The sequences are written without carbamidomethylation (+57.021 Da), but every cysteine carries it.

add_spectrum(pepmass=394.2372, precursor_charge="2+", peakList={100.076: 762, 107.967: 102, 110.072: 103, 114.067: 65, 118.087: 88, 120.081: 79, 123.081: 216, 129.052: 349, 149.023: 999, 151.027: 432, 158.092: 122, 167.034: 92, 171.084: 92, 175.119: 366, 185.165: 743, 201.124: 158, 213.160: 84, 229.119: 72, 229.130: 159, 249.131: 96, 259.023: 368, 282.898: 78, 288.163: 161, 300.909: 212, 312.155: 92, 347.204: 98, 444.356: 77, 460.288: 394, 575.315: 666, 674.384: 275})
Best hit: IVDLTAR
Match probability: 98%
Alternatives: none
Mods: none | Calculated monoisotopic mass: 786.4600 Da | Precursor mass error: -0.1 ppm | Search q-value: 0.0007 | Neutral mass: 786.460 Da | Order not fixed by the main ion series: T5-A6
Ion assignments: 158.092 [y1-NH3], 175.119 [y1], 185.165 [a2], 201.124 [DL-CO internal], 213.160 [b2], 229.119 [DL internal], 229.130 [y2-NH3], 288.163 [y5^2+], 347.204 [y3], 460.288 [y4], 575.315 [y5], 674.384 [y6]

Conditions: Species sampled: Rattus norvegicus. Recorded for this sample: method: nanoLC-MS/MS, data-dependent acquisition, label-free. Digestion of the proteins employed trypsin.